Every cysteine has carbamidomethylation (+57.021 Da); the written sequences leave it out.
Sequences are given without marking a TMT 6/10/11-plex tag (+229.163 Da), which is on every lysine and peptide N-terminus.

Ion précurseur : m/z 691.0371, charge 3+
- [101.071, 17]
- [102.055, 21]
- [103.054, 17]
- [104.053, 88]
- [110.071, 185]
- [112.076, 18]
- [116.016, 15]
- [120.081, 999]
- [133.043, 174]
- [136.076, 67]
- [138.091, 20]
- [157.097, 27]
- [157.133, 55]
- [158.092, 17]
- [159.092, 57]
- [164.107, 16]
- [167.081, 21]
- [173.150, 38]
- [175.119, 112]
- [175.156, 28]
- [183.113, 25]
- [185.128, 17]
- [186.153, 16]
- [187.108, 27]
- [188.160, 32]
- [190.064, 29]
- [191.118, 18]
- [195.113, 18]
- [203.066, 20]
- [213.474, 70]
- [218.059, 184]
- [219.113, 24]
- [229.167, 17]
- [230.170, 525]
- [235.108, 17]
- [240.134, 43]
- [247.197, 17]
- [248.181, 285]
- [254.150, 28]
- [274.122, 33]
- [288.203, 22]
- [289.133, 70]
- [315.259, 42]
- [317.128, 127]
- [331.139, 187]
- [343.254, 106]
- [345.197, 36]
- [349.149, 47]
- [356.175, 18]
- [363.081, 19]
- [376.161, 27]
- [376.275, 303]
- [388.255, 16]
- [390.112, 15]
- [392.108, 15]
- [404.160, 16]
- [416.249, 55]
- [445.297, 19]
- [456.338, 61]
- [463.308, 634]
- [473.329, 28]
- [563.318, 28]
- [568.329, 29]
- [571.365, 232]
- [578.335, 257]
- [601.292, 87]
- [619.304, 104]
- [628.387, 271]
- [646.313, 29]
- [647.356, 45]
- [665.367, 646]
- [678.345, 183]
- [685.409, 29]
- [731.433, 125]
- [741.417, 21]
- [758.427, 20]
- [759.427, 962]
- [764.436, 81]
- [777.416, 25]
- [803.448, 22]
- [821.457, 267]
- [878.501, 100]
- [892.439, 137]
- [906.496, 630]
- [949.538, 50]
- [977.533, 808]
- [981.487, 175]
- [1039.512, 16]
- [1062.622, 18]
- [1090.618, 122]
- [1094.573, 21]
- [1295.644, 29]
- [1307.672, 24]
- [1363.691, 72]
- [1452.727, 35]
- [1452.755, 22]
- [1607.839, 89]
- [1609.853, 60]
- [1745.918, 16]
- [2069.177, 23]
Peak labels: y1+ at 376.28; y2+ at 463.31; y3+ at 578.34; y4+ at 665.37; y5+ at 764.44; y6+ at 821.46; y7+ at 981.49; y8+ at 1094.57; b1+ at 343.25; b2+ at 456.34; b3+ at 571.37; b4+ at 628.39; b5+ at 759.43; b6+ at 906.50; b7+ at 977.53; b8+ at 1090.62; b10+ at 1307.67; y2-H2O+ at 445.30; y4-H2O+ at 647.36; y6-H2O+ at 803.45; y10-NH3+ at 1295.64; b5-H2O+ at 741.42; a1+ at 315.26; a5+ at 731.43; a6+ at 878.50; a7+ at 949.54; a8+ at 1062.62; internal-GV at 157.10; internal-AI-CO at 157.13; internal-AI at 185.13; internal-VS at 187.11; internal-CG-CO at 190.06; internal-FA-CO at 191.12; internal-SD at 203.07; internal-CG at 218.06; internal-FA at 219.11; internal-IC at 274.12; internal-CGV at 317.13; internal-CGVS at 404.16; imm(M) at 104.05; imm(F) at 120.08; imm(C(cam)) at 133.04; whole tag at 230.17
Rank 1: ILDGMFAICGVSDSK
Match probability: 99%
Precursor mass error: -0.0 ppm
Explained intensity: 75%
Bonds covered: 14 of 14
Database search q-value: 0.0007
From protein: Histidine--tRNA ligase, cytoplasmic (HARS1, P12081)
Organism: Homo sapiens

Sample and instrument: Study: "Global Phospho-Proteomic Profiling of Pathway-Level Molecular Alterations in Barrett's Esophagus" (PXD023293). This one is from Homo sapiens. Proteolysis: trypsin. Measurements were performed with Q Exactive HF-X as the instrument. Multiply charged fragments may be listed at their singly charged m/z, since the data were charge-deconvoluted.